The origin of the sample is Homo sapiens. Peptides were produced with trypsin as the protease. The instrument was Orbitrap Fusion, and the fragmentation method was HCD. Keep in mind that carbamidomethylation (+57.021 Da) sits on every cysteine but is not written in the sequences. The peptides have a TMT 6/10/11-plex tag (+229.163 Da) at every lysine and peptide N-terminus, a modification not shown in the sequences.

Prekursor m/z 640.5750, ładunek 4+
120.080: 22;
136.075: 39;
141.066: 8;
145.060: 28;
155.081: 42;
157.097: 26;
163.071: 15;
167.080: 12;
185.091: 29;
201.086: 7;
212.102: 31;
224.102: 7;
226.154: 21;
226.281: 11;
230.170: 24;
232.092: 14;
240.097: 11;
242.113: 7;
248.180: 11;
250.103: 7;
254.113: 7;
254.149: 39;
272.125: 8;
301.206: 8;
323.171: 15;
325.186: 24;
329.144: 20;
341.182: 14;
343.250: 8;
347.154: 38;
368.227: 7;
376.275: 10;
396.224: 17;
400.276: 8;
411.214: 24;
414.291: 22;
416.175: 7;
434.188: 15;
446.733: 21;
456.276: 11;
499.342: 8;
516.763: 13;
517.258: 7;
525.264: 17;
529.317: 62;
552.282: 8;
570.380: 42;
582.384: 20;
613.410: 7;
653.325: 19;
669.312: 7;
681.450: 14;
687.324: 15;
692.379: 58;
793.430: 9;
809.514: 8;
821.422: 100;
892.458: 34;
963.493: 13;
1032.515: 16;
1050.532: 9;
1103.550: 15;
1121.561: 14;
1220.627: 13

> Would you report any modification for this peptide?
The answer is no.

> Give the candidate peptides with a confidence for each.
IADYEAASAVPGVAAEQPGVSPSGS
P(correct): 99%
Alternative assignments: none found

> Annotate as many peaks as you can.
  163.071 y2
  250.103 y3
  347.154 y4
  434.188 y5
  687.324 y8
  343.250 b1
  414.291 b2
  529.317 b3
  692.379 b4
  821.422 b5
  892.458 b6
  963.493 b7
  1050.532 b8
  1121.561 b9
  1220.627 b10
  145.060 y2-H2O
  232.092 y3-H2O
  329.144 y4-H2O
  416.175 y5-H2O
  669.312 y8-H2O
  1032.515 b8-H2O
  1103.550 b9-H2O
  793.430 a5
  155.081 internal PG
  157.097 internal GV
  167.080 internal SP-H2O
  185.091 internal SP
  201.086 internal EA
  224.102 internal PSG-H2O
  242.113 internal PSG
  254.113 internal EAA-H2O
  254.149 internal VPG
  272.125 internal EAA
  325.186 internal AVPG
  341.182 internal PGVS
  396.224 internal PGVAA
  525.264 internal PGVAAE
  136.075 immonium Y
  230.170 intact tag

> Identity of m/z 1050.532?
The annotation at m/z 1050.532 is b8, which stands for the first 8 residues (IADYEAAS), charge 1+.

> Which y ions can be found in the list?
y2, y3, y4, y5 and y8.

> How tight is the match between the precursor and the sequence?
Since the calculated m/z is 640.5749, the error works out to +0.2 ppm.

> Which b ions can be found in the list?
b1, b2, b3, b4, b5, b6, b7, b8, b9 and b10.